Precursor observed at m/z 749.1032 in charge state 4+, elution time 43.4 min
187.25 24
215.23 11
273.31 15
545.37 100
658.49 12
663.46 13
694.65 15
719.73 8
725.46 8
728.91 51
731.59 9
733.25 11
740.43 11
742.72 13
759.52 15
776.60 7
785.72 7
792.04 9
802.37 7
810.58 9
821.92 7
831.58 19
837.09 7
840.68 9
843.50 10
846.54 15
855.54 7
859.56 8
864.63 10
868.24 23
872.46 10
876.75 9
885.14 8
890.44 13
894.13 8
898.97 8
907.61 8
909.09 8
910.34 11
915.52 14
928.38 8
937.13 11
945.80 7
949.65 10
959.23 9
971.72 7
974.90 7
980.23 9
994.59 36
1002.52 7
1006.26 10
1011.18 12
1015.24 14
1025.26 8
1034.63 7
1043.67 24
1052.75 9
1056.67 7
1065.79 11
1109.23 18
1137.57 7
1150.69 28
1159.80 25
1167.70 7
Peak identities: y4 (545.37), y4^2 (273.31), y5 +I (658.49), y6 +T (759.52), y7 +S (846.54), y9 +ST (1034.63), b2 +TI (215.23), b18^2 (937.13), b9-H2O (994.59), b19-H2O^2 (971.72), b20-H2O^2 (1015.24), b21-H2O^2 (1065.79), b22-H2O^2 (1109.23), b23-H2O^2 (1159.80), a2 (187.25)
Proposed sequence: TIESTETYSQHAHSVGGSSSTSTIPIC[Carbamidomethyl]R, 90%
Modified residues: carbamidomethylation on C27 | Elemental formula: C123H197N37O48S | Mass error: +0.2 ppm | Bonds covered: 7 of 27 | Organism: Pogona vitticeps | Order not fixed by the main ion series: T1-I2, E3-S18, S20-T21, P25-R28

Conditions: Origin (species): Pogona vitticeps. The study profiles transcriptome and proteome changes across the hibernation season in a reptile, the central bearded dragon. Brain, heart and skeletal muscle were taken from three male animals per time point; proteomics compared late hibernation with 2 months post-arousal using label-free quantification. The protease here was trypsin. The instrument was Orbitrap Fusion Lumos. Fragments were measured at unit resolution, so match them within 0.5 m/z.